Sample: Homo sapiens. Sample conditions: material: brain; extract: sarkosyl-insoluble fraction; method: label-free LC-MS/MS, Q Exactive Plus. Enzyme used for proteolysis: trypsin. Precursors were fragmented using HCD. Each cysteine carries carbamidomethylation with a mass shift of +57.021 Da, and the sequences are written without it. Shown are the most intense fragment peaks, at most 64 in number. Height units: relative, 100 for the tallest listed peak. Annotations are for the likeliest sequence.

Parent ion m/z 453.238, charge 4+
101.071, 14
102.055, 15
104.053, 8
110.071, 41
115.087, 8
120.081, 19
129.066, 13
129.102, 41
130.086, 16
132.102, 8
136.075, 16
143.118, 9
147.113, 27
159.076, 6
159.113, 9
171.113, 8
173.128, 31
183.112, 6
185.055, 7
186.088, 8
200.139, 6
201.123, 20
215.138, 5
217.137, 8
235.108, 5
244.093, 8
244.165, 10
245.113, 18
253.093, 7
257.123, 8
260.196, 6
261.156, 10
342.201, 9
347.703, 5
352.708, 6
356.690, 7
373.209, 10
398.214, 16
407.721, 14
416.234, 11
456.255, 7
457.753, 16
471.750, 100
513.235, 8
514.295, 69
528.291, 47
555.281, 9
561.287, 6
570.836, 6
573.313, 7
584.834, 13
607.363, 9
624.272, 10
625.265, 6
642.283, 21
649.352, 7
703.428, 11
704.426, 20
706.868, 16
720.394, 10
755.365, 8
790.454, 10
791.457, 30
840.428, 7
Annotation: 101.071 is immonium Q, 102.055 is immonium E, 104.053 is immonium M, 110.071 is immonium H, 129.102 is y1-H2O, 130.086 is y1-NH3, 147.113 is y1, 253.093 is internal-DH, 257.123 is y4²⁺, 261.156 is y2, 342.201 is b6²⁺, 398.214 is y3, 407.721 is b7²⁺, 456.255 is b4, 471.750 is b8²⁺, 513.235 is y4, 528.291 is b9²⁺, 555.281 is b14³⁺, 584.834 is b10²⁺, 624.272 is y5-H2O, 642.283 is y5, 649.352 is b11²⁺, 706.868 is b12²⁺, 755.365 is y6
Plausible peptides:
1. GRLEARMQILEDHNK, 99%
Modifications: none; Chemical formula: C75H128N26O24S; Calculated mass: 1808.9316 Da; Backbone bonds with an ion: 10 of 14; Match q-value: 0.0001